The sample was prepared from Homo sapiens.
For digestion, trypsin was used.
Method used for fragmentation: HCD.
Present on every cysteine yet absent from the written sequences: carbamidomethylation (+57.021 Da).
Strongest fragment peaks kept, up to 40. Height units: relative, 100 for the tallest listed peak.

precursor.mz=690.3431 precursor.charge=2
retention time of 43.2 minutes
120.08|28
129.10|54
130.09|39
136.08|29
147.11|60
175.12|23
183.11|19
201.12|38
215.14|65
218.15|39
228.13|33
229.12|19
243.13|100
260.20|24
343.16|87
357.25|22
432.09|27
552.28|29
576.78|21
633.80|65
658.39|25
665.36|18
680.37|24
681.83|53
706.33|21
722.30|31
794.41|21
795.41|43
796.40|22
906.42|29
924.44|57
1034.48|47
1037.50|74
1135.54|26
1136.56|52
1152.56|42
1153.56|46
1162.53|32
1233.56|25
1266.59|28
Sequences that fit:
1. LEVDQELSNGFK isolated at M+1: 90%
PTMs: none | Calculated monoisotopic mass: 1377.6776 Da | Explained intensity: 36% | Backbone bonds with an ion: 5 of 11 | From protein: Torsin-1A-interacting protein 1 (TOR1AIP1, Q5JTV8)
Annotated peaks: 120.08 [immonium F] | 129.10 [y1-H2O] | 130.09 [y1-NH3] | 147.11 [y1] | 215.14 [a2] | 243.13 [b2] | 343.16 [int. VDQ] | 552.28 [y5] | 665.36 [y6] | 794.41 [y7] | 1136.56 [y10]